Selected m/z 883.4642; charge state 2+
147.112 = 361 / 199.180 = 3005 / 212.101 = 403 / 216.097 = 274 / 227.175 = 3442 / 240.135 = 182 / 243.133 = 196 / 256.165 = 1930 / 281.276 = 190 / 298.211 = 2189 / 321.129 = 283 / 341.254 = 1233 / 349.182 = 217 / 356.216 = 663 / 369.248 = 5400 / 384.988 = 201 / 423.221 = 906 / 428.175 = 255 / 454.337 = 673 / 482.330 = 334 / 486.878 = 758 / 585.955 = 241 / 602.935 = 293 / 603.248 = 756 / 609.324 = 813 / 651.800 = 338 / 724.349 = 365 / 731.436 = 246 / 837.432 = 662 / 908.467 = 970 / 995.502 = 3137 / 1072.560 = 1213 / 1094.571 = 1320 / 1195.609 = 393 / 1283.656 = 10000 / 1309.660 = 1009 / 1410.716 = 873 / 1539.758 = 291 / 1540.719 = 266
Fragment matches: 147.112 -> y1; 423.221 -> y3; 609.324 -> y5; 724.349 -> y6; 837.432 -> y7; 908.467 -> y8; 995.502 -> y9; 1094.571 -> y10; 1195.609 -> y11; 1309.660 -> y12; 1410.716 -> y13; 1539.758 -> y14; 227.175 -> b2; 356.216 -> b3; 199.180 -> a2
Top hit: LLETNTVSALDSVFEK
Chance of being right: 99%
Next best: none
Mods: none
Molecular formula: C78H128N18O28
Calculated mass: 1764.9145 Da
Mass error: -0.4 ppm
Backbone bonds with an ion: 12 of 15
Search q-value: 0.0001
Protein: Inner kinetochore subunit OKP1 (OKP1, P53298)
Residues: 165-180
Taxon: Saccharomyces cerevisiae
Neutral mass: 1764.914 Da
Order taken from the database: S12-V13, F14-E15

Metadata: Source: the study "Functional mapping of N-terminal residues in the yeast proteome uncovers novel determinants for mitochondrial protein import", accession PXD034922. Source organism: Saccharomyces cerevisiae. Sample conditions: strain: BY4741; material: cells; genotype: NAT3-protein A tagged; treatment: bait Nat3p (NatB); extract: IgG affinity purification of translating ribosomes (sel-TRAP). Cleavage enzyme: trypsin. Fragment spectra were generated by HCD and measured on Q Exactive.